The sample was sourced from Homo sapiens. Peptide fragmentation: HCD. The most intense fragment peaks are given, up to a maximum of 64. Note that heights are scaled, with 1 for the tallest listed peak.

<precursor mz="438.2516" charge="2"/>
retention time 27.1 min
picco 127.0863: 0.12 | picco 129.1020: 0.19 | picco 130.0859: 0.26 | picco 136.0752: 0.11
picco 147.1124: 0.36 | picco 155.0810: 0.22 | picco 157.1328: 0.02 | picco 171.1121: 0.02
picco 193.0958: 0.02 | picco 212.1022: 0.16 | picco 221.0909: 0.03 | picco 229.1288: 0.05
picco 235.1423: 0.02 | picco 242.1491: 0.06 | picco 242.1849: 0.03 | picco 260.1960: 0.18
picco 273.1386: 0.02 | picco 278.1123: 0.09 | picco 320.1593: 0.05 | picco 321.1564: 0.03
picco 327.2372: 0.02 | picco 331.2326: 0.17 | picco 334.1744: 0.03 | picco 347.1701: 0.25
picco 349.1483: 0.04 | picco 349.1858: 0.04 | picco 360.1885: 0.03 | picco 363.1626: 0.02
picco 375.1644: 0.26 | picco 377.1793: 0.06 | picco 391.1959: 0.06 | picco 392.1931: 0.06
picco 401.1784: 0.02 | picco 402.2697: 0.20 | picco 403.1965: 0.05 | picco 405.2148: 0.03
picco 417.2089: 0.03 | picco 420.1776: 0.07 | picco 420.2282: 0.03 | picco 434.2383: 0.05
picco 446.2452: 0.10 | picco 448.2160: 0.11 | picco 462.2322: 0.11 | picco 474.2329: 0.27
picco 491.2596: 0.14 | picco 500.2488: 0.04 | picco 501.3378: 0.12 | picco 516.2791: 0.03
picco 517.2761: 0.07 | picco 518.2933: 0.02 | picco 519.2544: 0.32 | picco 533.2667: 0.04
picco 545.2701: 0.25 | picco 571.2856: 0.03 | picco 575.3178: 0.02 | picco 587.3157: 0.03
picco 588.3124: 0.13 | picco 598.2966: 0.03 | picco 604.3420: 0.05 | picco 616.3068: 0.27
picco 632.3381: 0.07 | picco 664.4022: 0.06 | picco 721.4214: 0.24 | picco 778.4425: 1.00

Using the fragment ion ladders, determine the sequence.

The precursor appears at m/z 438.2516 with charge 2+; its neutral mass is 874.489 Da.

y ladder from the C-terminus, baseline water + proton = 19.018:
y1 147.1124: +128.0946 = K
y2 260.1960: +113.0836 = L/I
y3 331.2326: +71.0366 = A
y4 402.2697: +71.0371 = A
y5 501.3378: +99.0681 = V
y6 664.4022: +163.0644 = Y
y7 721.4214: +57.0192 = G
y8 778.4425: +57.0211 = G
The whole peptide (MH+) lies 97.05 above the last y ion, matching P

Series: b; read from: N-terminus; start: a proton (1.007):
b2 155.0810: +154.0737 = a gap that fits G + P (order open)
b3 212.1022: +57.0212 = G
b4 375.1644: +163.0622 = Y
b5 474.2329: +99.0685 = V
b6 545.2701: +71.0372 = A
b7 616.3068: +71.0367 = A
What remains between the final b ion and the whole peptide (MH+, less water)? 241.18 = a gap that fits K + L/I (order open)

Record: peptide PGGYVAAIK, matched; mass 874.491 Da, calculated. The steps do not tell L from I, so the letters chosen there are not shown by the ladders.

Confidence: 0.99
Assignments:
ion	m/z
a2	127.0863
y1-H2O	129.1020
y1-NH3	130.0859
imm. Y	136.0752
y1	147.1124
b2	155.0810
int(VA)	171.1121
int(GY-CO)	193.0958
b3	212.1022
int(GY)	221.0909
int(VAA)	242.1491
y2-H2O	242.1849
y2	260.1960
int(GGY)	278.1123
int(GYV)	320.1593
y3	331.2326
int(YVA)	334.1744
a4	347.1701
b4	375.1644
int(GGYV)	377.1793
int(GYVA)	391.1959
y4	402.2697
int(YVAA)	405.2148
b5	474.2329
y5	501.3378
a6	517.2761
b6	545.2701
a7	588.3124
b7-H2O	598.2966
b7	616.3068
y6	664.4022
y7	721.4214
y8	778.4425